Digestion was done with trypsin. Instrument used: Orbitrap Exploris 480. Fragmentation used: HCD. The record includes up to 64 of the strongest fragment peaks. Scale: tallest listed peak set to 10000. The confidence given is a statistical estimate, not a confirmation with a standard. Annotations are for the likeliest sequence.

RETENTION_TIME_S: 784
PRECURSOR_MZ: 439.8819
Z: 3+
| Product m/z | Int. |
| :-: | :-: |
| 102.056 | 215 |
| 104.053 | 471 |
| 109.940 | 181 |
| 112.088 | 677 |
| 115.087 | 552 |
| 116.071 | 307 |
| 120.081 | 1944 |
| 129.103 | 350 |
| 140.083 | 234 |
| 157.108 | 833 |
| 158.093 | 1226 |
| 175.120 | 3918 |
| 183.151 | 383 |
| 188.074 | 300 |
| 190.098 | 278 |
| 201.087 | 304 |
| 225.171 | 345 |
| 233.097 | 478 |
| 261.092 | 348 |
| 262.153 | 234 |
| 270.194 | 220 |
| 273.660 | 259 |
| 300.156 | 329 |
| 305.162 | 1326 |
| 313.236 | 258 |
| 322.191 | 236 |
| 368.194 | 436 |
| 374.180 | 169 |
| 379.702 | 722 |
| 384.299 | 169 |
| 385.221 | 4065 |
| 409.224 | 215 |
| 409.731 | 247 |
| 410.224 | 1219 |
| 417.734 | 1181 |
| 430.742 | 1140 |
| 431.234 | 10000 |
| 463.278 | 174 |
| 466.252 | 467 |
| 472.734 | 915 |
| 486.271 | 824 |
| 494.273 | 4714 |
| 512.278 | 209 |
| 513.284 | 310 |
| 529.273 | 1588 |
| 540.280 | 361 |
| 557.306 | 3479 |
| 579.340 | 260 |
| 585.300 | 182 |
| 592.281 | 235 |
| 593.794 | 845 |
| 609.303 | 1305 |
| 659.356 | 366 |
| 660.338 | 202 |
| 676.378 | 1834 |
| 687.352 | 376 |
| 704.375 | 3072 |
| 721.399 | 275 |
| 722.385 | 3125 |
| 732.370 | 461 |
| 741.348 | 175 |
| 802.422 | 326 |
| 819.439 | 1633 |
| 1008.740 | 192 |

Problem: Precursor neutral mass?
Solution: First m/z − 1.00728, then × 3: 1316.624 Da.

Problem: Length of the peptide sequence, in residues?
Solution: 12 amino acid residues.

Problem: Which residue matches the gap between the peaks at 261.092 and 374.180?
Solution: The distance between the peaks is 113.088, which fits the residue mass of leucine or isoleucine (L/I), 113.084.

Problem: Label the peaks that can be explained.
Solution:
- 175.12: y1
- 529.27: y10++
- 158.09: y1-NH3
- 472.73: y9++
- 593.79: y11++
- 157.11: y1-H2O
- 379.70: y7++
- 112.09: immonium R-NH3
- 233.10: a2
- 104.05: immonium M
- 261.09: b2
- 273.66: y5++
- 102.06: immonium E
- 374.18: b3

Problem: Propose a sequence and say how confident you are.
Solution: {"MELGEPDASGRR": "99%"}
Probably co-isolated: RLDTAFR, charge 2, m/z 439.75; its peaks: b2 270.19, y2 322.19, b3 385.22, b4 486.27, y4 494.27, b5 557.31, y5 609.30, b6 704.38, y6 722.39